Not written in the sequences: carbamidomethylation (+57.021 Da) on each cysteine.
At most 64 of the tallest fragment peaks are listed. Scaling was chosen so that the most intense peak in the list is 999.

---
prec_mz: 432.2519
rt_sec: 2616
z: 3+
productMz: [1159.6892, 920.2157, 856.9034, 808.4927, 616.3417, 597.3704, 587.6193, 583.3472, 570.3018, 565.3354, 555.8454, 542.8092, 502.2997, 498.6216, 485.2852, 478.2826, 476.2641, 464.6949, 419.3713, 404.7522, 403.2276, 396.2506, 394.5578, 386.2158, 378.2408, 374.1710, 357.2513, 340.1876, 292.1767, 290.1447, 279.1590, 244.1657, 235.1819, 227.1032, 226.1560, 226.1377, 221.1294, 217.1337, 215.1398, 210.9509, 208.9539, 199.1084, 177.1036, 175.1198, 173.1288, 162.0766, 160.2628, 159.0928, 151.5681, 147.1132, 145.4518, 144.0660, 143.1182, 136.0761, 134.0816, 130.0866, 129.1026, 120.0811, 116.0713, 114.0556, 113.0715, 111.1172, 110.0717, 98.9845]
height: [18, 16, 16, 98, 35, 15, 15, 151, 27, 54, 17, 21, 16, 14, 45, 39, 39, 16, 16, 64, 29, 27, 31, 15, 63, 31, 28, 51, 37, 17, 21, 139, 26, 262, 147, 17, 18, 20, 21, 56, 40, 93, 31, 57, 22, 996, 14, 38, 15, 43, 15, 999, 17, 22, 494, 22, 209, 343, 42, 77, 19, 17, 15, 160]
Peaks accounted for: {"147.11": "y1 +K", "244.17": "y2 +P", "357.25": "y3 +L", "583.35": "y5 +PE", "292.18": "y5^2", "808.49": "y7 +PK", "404.75": "y7^2", "478.28": "y8^2 +F", "542.81": "y9^2 +E", "394.56": "y10^3 +P", "340.19": "b3 +LPE", "129.10": "y1-18", "130.09": "y1-17", "226.16": "y2-18", "565.34": "y5-18", "120.08": "imm(F)"}
Proposed sequence: LPEFPKPELPK (0.95)
Chemical formula: C63H99N13O16; Explained intensity: 26%; Residues whose order the peaks leave open: P5-K6, P7-E8

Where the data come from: Sample conditions: organism: Arabidopsis thaliana; strain: Columbia; material: submerged culture medium; genotype: wild type; medium: B5 liquid medium with 1% sucrose; extract: Lys-C/trypsin digest. Enzyme used for proteolysis: trypsin. Measured on Q Exactive (HCD).